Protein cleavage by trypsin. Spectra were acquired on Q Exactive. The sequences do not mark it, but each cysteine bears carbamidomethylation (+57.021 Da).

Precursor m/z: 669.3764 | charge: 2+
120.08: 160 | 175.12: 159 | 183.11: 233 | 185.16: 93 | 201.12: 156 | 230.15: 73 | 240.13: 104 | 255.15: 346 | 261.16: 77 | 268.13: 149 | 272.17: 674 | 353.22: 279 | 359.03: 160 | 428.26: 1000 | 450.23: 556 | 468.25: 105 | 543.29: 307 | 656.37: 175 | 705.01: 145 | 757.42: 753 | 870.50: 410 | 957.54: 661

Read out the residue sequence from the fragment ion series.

From precursor m/z 669.3764 and charge 2+, the neutral mass comes to 1336.738 Da.

Reading the y ions from the C-terminus, with water plus a proton (19.018) as the start:
y1 175.12: +156.10 = R
y2 272.17: +97.05 = P
y? 428.26: +156.09 = a gap, perhaps R, or G + V
y? 543.29: +115.03 = D
y? 656.37: +113.08 = L/I
y? 757.42: +101.05 = T
y? 870.50: +113.08 = L/I
y? 957.54: +87.04 = S
From the end of the y ladder to the whole peptide (MH+): 380.21 = a gap that this step does not resolve

The b series goes from the N-terminus, and its starting value is a proton (1.007):
b? 268.13: +267.12 = a gap that this step does not resolve
b? 468.25: +200.12 = a gap, perhaps L/I + S, or T + V

Joining the ladders at b 268.13 and y 957.54: 113.08 = L/I

Together the steps give (267.12 Da)LSLTLD(156.09 Da)PR, with each open stretch written as its mass. Read L as L or I.

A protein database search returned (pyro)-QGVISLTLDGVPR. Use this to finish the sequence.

267.12: (pyro)-QGV, 267.122 by calculation
156.09: GV, 156.090 by calculation
Calculated mass 1336.735 Da; observed 1336.738 Da.

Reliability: 99%
Peaks accounted for: 428.26 [y4+]; 757.42 [y7+]; 272.17 [y2+]; 957.54 [y9+]; 450.23 [b5-H2O+]; 870.50 [y8+]; 255.15 [y2-NH3+]; 543.29 [y5+]; 183.11 [int IS-H2O]; 656.37 [y6+]; 175.12 [y1+]; 201.12 [int IS]; 268.13 [b3+]; 468.25 [b5+]; 240.13 [a3+]